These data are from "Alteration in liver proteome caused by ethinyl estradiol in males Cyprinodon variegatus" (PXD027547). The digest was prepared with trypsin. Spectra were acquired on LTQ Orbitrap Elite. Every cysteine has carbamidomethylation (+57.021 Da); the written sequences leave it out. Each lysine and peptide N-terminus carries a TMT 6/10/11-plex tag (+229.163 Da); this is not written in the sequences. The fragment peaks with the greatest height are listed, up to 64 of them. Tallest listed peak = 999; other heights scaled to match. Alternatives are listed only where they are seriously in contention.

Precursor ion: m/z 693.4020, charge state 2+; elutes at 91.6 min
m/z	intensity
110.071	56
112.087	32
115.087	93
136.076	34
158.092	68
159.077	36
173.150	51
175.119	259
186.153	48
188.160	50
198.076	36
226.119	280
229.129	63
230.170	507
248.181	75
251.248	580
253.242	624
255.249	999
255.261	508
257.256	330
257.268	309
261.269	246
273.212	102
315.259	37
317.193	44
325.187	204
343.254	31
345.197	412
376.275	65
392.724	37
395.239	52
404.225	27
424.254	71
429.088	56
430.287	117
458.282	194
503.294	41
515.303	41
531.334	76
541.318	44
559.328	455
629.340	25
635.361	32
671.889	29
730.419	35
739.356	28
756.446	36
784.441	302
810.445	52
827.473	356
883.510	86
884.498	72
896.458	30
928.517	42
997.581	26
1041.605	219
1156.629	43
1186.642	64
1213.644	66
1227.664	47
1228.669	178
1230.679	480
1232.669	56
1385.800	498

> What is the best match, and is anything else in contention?
DLTPQVVSAAR
Est. probability: 0.99

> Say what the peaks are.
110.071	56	unknown
112.087	32	R-17 immonium
115.087	93	unknown
136.076	34	unknown
158.092	68	y1-17
159.077	36	unknown
173.150	51	unknown
175.119	259	y1
186.153	48	unknown
188.160	50	unknown
198.076	36	unknown
226.119	280	unknown
229.129	63	y2-17
230.170	507	intact tag
248.181	75	unknown
251.248	580	unknown
253.242	624	unknown
255.249	999	unknown
255.261	508	unknown
257.256	330	unknown
257.268	309	unknown
261.269	246	unknown
273.212	102	unknown
315.259	37	unknown
317.193	44	y3
325.187	204	int. PQV
343.254	31	unknown
345.197	412	b1
376.275	65	unknown
392.724	37	unknown
395.239	52	unknown
404.225	27	y4
424.254	71	int. PQVV
429.088	56	unknown
430.287	117	a2
458.282	194	b2
503.294	41	y5
515.303	41	unknown
531.334	76	a3
541.318	44	b3-18
559.328	455	b3
629.340	25	unknown
635.361	32	unknown
671.889	29	unknown
730.419	35	y7
739.356	28	unknown
756.446	36	a5
784.441	302	b5
810.445	52	y8-17
827.473	356	y8
883.510	86	b6
884.498	72	unknown
896.458	30	unknown
928.517	42	y9
997.581	26	unknown
1041.605	219	y10
1156.629	43	unknown
1186.642	64	unknown
1213.644	66	unknown
1227.664	47	unknown
1228.669	178	unknown
1230.679	480	unknown
1232.669	56	unknown
1385.800	498	precursor

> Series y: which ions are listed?
y1, y3, y4, y5, y7, y8, y9 and y10.

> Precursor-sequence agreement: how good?
Calculation gives m/z 693.4011, hence an error of +1.2 ppm.

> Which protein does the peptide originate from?
Vinculin (A0A3Q2EI91), residues 670 to 680.

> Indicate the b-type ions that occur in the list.
b1, b2, b3, b5 and b6.